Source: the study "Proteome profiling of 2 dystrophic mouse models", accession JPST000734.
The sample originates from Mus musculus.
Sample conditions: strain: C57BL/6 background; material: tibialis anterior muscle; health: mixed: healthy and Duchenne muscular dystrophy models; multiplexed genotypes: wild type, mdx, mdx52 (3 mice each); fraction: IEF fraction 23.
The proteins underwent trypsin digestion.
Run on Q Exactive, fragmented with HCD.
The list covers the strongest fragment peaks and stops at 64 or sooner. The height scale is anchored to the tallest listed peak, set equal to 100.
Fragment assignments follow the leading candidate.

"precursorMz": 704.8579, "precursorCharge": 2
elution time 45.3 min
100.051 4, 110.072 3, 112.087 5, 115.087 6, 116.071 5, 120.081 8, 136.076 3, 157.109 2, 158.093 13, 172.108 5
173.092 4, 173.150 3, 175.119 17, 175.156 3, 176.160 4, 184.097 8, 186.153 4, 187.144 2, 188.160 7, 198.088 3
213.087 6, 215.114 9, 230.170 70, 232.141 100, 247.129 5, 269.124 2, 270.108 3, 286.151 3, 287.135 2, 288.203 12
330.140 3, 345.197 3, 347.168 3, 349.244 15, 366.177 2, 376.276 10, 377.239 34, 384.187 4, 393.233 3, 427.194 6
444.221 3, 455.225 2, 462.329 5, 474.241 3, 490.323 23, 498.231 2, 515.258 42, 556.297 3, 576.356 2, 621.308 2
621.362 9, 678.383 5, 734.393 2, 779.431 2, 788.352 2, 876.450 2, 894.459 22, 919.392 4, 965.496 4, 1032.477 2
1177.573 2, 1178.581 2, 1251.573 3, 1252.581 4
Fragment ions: 112.09: Imm-R-17, 120.08: Imm-F, 157.11: y1-18, 158.09: y1-17, 175.12: y1, 213.09: int. PD, 215.11: y2-17, 230.17: intact tag, 232.14: y2, 270.11: int. PDG, 330.14: y3-17, 347.17: y3, 349.24: a1, 377.24: b1, 427.19: y4-17, 444.22: y4, 462.33: a2, 490.32: b2, 498.23: y5-17, 515.26: y5, 621.36: b3, 678.38: b4, 779.43: b5, 788.35: y8, 876.45: b6-18, 894.46: b6, 919.39: y9, 965.50: b7, 1032.48: y10, 1177.57: b9, 1178.58: b9 isotope
Peptide matches: {"[TMT6plex]-FLMGTDAPDGR": 0.99}
Calculated mass: 1407.7019 Da; Intensity explained: 77%; Cleavages seen: 10 of 10; Taxon: Mus musculus; Neutral mass: 1407.701 Da; Residues the ladder does not order: none